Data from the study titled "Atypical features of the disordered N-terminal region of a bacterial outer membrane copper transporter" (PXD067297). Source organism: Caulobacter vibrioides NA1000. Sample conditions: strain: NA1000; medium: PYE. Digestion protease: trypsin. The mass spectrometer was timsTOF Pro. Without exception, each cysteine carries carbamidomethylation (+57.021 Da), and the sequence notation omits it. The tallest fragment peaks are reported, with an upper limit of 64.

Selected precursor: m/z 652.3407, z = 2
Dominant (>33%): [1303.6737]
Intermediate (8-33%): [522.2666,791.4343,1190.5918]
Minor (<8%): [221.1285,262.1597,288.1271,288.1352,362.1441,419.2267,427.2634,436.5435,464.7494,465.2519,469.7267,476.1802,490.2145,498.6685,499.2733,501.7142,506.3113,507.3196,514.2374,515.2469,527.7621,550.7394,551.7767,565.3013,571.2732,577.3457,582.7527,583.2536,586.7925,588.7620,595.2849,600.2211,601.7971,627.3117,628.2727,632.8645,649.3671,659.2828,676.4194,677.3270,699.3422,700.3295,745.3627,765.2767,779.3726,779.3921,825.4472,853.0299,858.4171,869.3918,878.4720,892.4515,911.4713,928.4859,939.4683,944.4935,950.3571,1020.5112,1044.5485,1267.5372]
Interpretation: IFDHDVALAFR
How sure: 99%
Other possibilities: n/a
Calculated monoisotopic mass: 1302.6721 Da; Matched intensity: 57%; Cleavages seen: 8 of 10; Source protein: Cobaltochelatase subunit CobS (CCNA_03115, A0A0H3CCB1); Location: 289-299; Neutral mass: 1302.667 Da; Termini: one end was not made by the enzyme; Order not shown by the fragments: A9-R11
Labelled peaks: 506.3113: y4 | 577.3457: y5 | 676.4194: y6 | 791.4343: y7 | 928.4859: y8 | 464.7494: y8++ | 522.2666: y9++ | 1190.5918: y10 | 628.2727: b5 | 911.4713: b8 | 586.7925: y10-H2O++ | 1303.6737: precursor